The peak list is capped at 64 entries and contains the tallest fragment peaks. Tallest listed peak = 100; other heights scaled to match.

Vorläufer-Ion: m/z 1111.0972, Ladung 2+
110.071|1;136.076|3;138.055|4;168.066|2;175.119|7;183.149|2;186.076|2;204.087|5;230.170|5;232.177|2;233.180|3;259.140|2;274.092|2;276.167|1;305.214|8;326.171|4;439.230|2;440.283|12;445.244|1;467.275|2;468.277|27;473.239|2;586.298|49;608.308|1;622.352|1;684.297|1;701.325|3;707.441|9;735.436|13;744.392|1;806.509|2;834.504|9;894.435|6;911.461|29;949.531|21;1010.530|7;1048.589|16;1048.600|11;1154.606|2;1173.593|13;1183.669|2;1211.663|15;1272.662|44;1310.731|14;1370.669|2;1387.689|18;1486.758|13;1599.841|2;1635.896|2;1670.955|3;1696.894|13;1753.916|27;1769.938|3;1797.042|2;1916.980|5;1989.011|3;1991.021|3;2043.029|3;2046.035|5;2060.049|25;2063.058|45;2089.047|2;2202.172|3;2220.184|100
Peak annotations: 136.076: imm Y, 175.119: y1, 259.140: y2-NH3, 276.167: y2, 305.214: tag ion, 326.171: int(PLD), 439.230: y3, 440.283: a1, 468.277: b1, 473.239: int(PLDF), 586.298: y4, 622.352: b3, 684.297: y5-NH3, 701.325: y5, 707.441: a4, 735.436: b4, 806.509: a5, 834.504: b5, 894.435: y7-NH3, 911.461: y7, 949.531: b6, 1010.530: y8, 1048.600: b7, 1173.593: y9, 1183.669: a8, 1211.663: b8, 1272.662: y10, 1310.731: b9, 1370.669: y11-NH3, 1387.689: y11, 1486.758: y12, 1599.841: y13, 1635.896: b12, 1696.894: y14, 1753.916: y15
Top candidate: (tmtpro)-YGPIVDVYVPLDFYTR
ID confidence: 99%
Modified residues: a TMTpro tag on the N-terminus | Calculated mass: 2220.1791 Da | Precursor mass error: +0.3 ppm | Intensity explained: 61% | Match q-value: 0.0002 | Protein's organism: Rattus norvegicus | Measured neutral mass: 2220.180 Da | Order taken from the database: P10-L11

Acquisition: Source species: Rattus norvegicus. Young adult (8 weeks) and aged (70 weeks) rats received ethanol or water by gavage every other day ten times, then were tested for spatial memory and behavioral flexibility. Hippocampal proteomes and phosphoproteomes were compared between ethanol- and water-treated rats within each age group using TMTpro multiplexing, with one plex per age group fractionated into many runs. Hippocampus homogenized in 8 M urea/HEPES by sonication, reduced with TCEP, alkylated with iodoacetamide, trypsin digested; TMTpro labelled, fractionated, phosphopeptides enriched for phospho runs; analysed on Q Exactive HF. Recorded for this sample: material: hippocampus; time: aged (70 weeks old at start); tmt mix: ethanol gavage and water gavage rats; fraction: 9. Protease used: trypsin. The measurements were made on Q Exactive HF.